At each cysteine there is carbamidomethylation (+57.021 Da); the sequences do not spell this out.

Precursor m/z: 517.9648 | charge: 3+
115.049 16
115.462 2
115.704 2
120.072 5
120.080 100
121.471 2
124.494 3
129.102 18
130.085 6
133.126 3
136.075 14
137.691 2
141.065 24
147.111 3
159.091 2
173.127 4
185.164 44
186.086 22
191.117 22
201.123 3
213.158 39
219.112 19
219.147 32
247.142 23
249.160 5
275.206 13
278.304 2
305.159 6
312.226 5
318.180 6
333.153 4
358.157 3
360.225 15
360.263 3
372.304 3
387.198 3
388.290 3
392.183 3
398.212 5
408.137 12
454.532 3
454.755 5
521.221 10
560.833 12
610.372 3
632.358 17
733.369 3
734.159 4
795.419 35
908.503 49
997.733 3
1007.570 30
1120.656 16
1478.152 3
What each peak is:
y1	147.11
y2	275.21
y3	388.29
y5	632.36
y6	795.42
y6^2	398.21
y7	908.50
y7^2	454.76
y8	1007.57
y9	1120.66
y9^2	560.83
b2	115.05
b3	186.09
b4	333.15
y1-H2O	129.10
y1-NH3	130.09
a4	305.16
int(VL-CO)	185.16
int(AF-CO)	191.12
int(VL)	213.16
int(AF)	219.11
int(FV-CO)	219.15
int(FV)	247.14
int(VLV)	312.23
int(AFV)	318.18
int(DEI)	358.16
int(FVL)	360.23
int(YDE)	408.14
int(LYDE)	521.22
Imm-F	120.08
Imm-Y	136.08
ID: GGAFVLVLYDEIKK
Certainty: 0.50
Alternative assignments: GGAFVLVLYDELKK, 0.50
Leucine and isoleucine cannot be told apart here.

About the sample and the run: Organism(s): Homo sapiens. Experimental condition: strain: HCA2-hTert; material: primary fibroblasts; genotype: wild type; treatment: heavy SILAC labeling (13C6 Arg, 13C6 Lys); time: 4 days of labeling; medium: SILAC MEM with 15% dialyzed FBS; setting: confluent quiescent culture; fraction: 7. Peptide fragmentation: HCD.